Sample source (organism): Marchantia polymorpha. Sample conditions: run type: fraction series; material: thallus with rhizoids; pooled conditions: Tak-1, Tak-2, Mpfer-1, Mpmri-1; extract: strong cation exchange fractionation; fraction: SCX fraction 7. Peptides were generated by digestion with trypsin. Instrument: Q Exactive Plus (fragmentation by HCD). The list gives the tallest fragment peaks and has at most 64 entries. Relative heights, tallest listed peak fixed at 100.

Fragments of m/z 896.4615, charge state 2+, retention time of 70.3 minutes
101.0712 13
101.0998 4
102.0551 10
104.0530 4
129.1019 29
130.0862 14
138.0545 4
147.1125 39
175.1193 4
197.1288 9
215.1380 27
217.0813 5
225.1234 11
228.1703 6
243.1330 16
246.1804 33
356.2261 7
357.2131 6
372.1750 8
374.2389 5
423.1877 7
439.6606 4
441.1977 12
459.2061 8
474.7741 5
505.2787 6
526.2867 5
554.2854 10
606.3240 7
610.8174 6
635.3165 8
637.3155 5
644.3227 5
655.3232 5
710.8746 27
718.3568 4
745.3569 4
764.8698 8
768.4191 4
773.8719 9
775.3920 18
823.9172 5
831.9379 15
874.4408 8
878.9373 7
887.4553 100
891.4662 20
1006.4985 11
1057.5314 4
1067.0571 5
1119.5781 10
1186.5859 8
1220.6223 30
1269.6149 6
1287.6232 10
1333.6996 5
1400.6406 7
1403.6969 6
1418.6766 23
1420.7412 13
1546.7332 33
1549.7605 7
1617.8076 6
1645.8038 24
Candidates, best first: {"ELESLTLDRETMQVK": "very high"}
Precursor mass error: +0.0 ppm
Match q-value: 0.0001
Order not fixed by the main ion series: R9-E10
Explained peaks: 101.0712 -> immonium Q | 102.0551 -> a1 | 104.0530 -> immonium M | 129.1019 -> y1-18 | 130.0862 -> y1-17 | 147.1125 -> y1 | 215.1380 -> a2 | 217.0813 -> internal ES | 225.1234 -> b2-18 | 228.1703 -> y2-18 | 243.1330 -> b2 | 246.1804 -> y2 | 356.2261 -> y3-18 | 357.2131 -> y3-17 | 372.1750 -> b3 | 374.2389 -> y3 | 441.1977 -> b4-18 | 459.2061 -> b4 | 505.2787 -> y4 | 554.2854 -> b5-18 | 606.3240 -> y5 | 610.8174 -> y10^2 | 635.3165 -> b11-18^2 | 644.3227 -> b11^2 | 655.3232 -> b6-18 | 710.8746 -> y12^2 | 764.8698 -> b13-18^2 | 768.4191 -> b7-18 | 773.8719 -> b13^2 | 775.3920 -> y13^2 | 831.9379 -> y14^2 | 874.4408 -> y7-17 | 887.4553 -> p-18^2 | 891.4662 -> y7 | 1006.4985 -> y8 | 1119.5781 -> y9 | 1186.5859 -> b10 | 1220.6223 -> y10 | 1269.6149 -> b11-18 | 1333.6996 -> y11 | 1418.6766 -> b12 | 1420.7412 -> y12 | 1546.7332 -> b13 | 1617.8076 -> a14 | 1645.8038 -> b14